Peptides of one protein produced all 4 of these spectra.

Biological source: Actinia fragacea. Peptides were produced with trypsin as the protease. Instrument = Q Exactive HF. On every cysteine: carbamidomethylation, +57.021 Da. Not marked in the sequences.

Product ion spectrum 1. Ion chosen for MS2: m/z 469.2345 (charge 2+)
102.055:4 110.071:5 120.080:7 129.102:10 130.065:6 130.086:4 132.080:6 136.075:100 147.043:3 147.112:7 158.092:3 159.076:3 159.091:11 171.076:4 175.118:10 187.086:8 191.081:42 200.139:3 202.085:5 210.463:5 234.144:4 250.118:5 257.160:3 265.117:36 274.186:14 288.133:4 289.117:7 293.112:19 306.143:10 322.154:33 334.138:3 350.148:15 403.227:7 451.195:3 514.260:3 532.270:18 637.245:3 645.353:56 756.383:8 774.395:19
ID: YEIEEVR 99%
Annotated peaks: {"y1": 175.118, "y2": 274.186, "y3": 403.227, "y4": 532.270, "y5": 645.353, "y6": 774.395, "b2": 293.112, "y1-NH3": 158.092, "y2-NH3": 257.160, "y4-H2O": 514.260, "y6-H2O": 756.383, "a2": 265.117, "imm. E": 102.055, "imm. Y": 136.075}

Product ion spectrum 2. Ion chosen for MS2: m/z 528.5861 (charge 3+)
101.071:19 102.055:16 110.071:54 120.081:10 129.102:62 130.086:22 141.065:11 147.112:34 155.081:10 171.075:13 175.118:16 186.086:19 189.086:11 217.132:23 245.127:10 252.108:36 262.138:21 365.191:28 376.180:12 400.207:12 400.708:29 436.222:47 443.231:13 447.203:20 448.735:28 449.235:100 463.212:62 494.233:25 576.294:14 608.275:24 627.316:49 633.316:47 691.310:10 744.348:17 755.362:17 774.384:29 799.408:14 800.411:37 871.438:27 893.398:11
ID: NHLENTNQGLSNDK 99%
Annotated peaks: {"y1": 147.112, "y2": 262.138, "y3": 376.180, "y4": 463.212, "y5": 576.294, "y6": 633.316, "b2": 252.108, "b3": 365.191, "b4": 494.233, "b5": 608.275, "y1-H2O": 129.102, "y1-NH3": 130.086, "y7-NH3": 744.348, "b6-H2O": 691.310, "imm. Q": 101.071, "imm. E": 102.055, "imm. H": 110.071}

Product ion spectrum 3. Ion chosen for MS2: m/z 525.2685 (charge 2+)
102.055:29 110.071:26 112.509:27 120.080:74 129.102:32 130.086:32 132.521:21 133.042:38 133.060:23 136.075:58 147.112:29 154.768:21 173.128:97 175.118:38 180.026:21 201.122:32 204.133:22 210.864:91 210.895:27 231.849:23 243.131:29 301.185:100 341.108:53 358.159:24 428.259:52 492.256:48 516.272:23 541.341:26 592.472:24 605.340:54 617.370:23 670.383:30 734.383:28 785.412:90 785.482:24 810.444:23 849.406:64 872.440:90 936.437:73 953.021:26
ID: LSDELAM(ox)VR 99%
Annotated peaks: {"y1": 175.118, "y4": 492.256, "y5": 605.340, "y6": 734.383, "y7": 849.406, "y8": 936.437, "b2": 201.122, "y4-CH4SO": 428.259, "y5-CH4SO": 541.341, "y6-CH4SO": 670.383, "y7-CH4SO": 785.412, "y8-CH4SO": 872.440, "a2": 173.128, "internal DEL": 358.159, "imm. E": 102.055}

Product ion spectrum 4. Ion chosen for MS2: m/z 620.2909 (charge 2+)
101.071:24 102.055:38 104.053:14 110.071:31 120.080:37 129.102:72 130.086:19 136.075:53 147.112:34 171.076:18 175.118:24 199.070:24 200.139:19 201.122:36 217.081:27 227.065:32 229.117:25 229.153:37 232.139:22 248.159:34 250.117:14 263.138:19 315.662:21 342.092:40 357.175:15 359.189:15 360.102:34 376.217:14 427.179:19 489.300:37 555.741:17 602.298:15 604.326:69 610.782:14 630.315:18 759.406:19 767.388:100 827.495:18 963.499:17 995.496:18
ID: EDDLYDLQTK 99%
Annotated peaks: {"y1": 147.112, "y2": 248.159, "y3": 376.217, "y4": 489.300, "y5": 604.326, "y6": 767.388, "y8": 995.496, "b3": 360.102, "y1-H2O": 129.102, "y1-NH3": 130.086, "y3-NH3": 359.189, "b2-H2O": 227.065, "b3-H2O": 342.092, "a1": 102.055, "a2": 217.081, "internal DL-CO": 201.122, "internal DL": 229.117, "internal DLQ": 357.175, "imm. Q": 101.071, "imm. Y": 136.075}

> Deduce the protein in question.
Major antigen-like (LOC116302485, A0A6P8ILG1, Actinia tenebrosa).